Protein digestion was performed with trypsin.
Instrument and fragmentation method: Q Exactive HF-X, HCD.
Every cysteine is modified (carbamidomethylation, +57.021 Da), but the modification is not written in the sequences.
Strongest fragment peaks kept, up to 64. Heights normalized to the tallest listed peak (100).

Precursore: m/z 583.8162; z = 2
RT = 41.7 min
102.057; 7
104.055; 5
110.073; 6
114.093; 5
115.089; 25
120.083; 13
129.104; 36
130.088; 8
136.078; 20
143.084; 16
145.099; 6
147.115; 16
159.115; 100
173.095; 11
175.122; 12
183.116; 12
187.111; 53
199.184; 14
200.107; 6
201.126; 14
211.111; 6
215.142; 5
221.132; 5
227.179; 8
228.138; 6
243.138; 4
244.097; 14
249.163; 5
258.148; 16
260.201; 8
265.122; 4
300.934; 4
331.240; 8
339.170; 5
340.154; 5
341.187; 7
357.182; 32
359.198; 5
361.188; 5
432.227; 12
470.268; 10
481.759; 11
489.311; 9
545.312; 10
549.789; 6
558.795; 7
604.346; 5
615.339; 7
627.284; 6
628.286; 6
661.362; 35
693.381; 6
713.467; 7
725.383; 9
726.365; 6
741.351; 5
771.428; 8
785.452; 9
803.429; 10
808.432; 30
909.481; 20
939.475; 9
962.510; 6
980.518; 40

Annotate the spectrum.
y1	147.115
y2	260.201
y3	331.240
y5	489.311
y7	661.362
y8	808.432
y9	909.481
y10	980.518
b2	187.111
b3	258.148
b4	359.198
y1-H2O	129.104
y1-NH3	130.088
y10-H2O	962.510
y10-H2O²⁺	481.759
b4-H2O	341.187
a2	159.115
int. AA-CO	115.089
int. AA	143.084
int. AT-CO	145.099
int. AT	173.095
F immonium	120.083

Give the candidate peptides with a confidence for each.
SVATFGDSAALK (near certain)

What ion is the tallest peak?
m/z 159.115 represents a2, namely the first 2 residues (SV), charge 1+, minus CO.

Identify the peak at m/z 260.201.
The peak at m/z 260.201 is y2: the last 2 residues (LK), charge 1+.

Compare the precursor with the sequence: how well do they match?
Using the theoretical m/z of 583.8062, one obtains an error of +17.1 ppm.